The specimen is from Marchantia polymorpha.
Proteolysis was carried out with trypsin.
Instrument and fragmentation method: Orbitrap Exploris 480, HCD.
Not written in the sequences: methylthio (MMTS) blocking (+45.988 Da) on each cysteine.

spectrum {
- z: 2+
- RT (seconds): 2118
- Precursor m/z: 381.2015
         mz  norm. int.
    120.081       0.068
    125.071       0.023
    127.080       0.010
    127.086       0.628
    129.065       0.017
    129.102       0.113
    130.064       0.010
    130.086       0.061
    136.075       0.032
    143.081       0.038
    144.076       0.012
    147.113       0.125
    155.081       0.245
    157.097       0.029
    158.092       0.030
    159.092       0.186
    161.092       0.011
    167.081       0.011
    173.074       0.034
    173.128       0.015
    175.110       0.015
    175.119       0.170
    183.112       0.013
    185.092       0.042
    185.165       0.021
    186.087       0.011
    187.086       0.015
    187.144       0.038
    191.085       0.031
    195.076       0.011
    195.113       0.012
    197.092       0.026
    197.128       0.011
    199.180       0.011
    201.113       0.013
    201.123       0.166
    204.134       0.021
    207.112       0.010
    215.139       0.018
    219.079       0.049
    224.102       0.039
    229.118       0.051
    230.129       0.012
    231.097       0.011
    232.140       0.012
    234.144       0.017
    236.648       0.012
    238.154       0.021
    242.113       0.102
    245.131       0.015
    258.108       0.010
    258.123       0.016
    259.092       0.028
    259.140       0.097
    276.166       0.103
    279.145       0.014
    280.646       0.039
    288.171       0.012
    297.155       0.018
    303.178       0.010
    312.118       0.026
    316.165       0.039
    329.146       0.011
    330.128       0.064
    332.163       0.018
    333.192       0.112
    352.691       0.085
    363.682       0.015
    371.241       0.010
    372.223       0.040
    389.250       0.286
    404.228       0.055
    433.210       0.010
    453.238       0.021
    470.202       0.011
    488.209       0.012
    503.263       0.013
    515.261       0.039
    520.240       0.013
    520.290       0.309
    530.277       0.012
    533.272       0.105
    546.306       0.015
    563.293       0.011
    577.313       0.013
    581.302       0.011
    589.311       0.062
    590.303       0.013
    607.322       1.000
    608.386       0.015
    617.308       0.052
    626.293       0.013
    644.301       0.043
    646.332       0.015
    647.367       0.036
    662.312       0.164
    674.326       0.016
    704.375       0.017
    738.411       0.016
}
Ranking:
- GPSMLTR (99%)
Molecular formula: C31H56N10O10S | Calculated monoisotopic mass: 760.3902 Da | Matched intensity: 60% | Bonds covered: 6 of 6 | Species: Marchantia polymorpha | Stretches of unproven order: none
Interpreted peaks:
a2 127.09
b2 155.08
int PS-CO 157.10
y1-NH3 158.09
int PS-H2O 167.08
y1 175.12
int PS 185.09
int LT-CO 187.14
int SM-CO 191.09
int LT-H2O 197.13
int LT 215.14
int SM 219.08
b3-H2O 224.10
b3 242.11
int ML 245.13
y2-NH3 259.14
y2 276.17
int SML 332.16
y6^2 352.69
y3-H2O 371.24
y3-NH3 372.22
y3 389.25
int SMLT 433.21
y4-NH3 503.26
y4 520.29
y5-H2O 589.31
y5 607.32
y6 704.38